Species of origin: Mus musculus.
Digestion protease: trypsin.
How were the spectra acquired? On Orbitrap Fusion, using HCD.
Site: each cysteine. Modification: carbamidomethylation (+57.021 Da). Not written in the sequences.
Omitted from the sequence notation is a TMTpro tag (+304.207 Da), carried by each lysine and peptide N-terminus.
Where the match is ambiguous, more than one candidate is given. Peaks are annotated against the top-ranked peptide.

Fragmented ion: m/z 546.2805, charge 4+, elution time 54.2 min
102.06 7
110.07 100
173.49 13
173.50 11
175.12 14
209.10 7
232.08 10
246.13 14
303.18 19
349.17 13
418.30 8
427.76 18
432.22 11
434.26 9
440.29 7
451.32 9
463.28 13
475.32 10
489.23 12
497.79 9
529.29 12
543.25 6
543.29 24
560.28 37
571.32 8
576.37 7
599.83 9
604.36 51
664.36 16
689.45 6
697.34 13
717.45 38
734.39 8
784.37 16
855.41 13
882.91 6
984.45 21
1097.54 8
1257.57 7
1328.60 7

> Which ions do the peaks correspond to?
175.12	y1 +R
303.18	y2 +Q
432.22	y3 +E
560.28	y4 +Q
697.34	y5 +H
349.17	y5^2
784.37	y6 +S
855.41	y7 +A
984.45	y8 +E
1097.54	y9 +I
1257.57	y10 +C
1328.60	y11 +A
489.23	y12^3 +H
882.91	y15^2 +GEL
418.30	b1 +I
475.32	b2 +G
604.36	b3 +E
717.45	b4 +L
427.76	b5^2 +H
463.28	b6^2 +A
543.29	b7^2 +C
599.83	b8^2 +I
664.36	b9^2 +E
543.25	y4-NH3
734.39	b11-H2O^2
576.37	a3
689.45	a4
209.10	int HA
232.08	int AC
102.06	immonium E
110.07	immonium H

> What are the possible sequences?
IGELHACIEASHQEQR [99%]